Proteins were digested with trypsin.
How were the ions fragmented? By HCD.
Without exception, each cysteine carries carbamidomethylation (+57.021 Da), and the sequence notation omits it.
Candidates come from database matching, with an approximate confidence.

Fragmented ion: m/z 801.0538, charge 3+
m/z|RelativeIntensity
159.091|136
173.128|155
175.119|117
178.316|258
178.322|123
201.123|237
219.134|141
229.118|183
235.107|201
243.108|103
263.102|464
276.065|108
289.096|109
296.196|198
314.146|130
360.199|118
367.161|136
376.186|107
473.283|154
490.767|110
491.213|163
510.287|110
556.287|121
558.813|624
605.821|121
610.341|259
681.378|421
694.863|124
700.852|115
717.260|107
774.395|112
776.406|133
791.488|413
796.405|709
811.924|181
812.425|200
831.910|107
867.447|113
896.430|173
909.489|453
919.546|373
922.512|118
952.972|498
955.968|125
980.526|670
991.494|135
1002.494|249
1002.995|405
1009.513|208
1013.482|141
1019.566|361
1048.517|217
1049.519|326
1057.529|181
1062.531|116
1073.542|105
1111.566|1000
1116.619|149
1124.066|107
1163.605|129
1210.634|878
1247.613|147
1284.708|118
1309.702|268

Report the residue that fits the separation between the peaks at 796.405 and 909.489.
The spacing comes out at 113.084. That corresponds to leucine or isoleucine (L/I), residue mass 113.084.

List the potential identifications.
FDIDCQANQVVMAIDAHINAR
Match probability: 0.99
Other contenders: none

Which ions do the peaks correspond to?
175.119 is y1; 360.199 is y3; 473.283 is y4; 610.341 is y5; 681.378 is y6; 796.405 is y7; 909.489 is y8; 980.526 is y9; 490.767 is y9++; 1111.566 is y10; 556.287 is y10++; 1210.634 is y11; 605.821 is y11++; 1309.702 is y12; 776.406 is y14++; 811.924 is y15++; 955.968 is y17++; 1013.482 is y18++; 263.102 is b2; 376.186 is b3; 491.213 is b4; 867.447 is y16-NH3++; 235.107 is a2; 243.108 is internal NQ; 276.065 is internal DC; 289.096 is internal CQ; 314.146 is internal QAN; 812.425 is y15++ isotope
Another precursor seems to contribute: LDADGGLTLALQHHEPPKAEQSNWLPAPPGPFYAVLR/5 at m/z 802.02, with 229.118 is b2; 922.512 is y8; 1019.566 is y9; 1116.619 is y10; 1284.708 is y12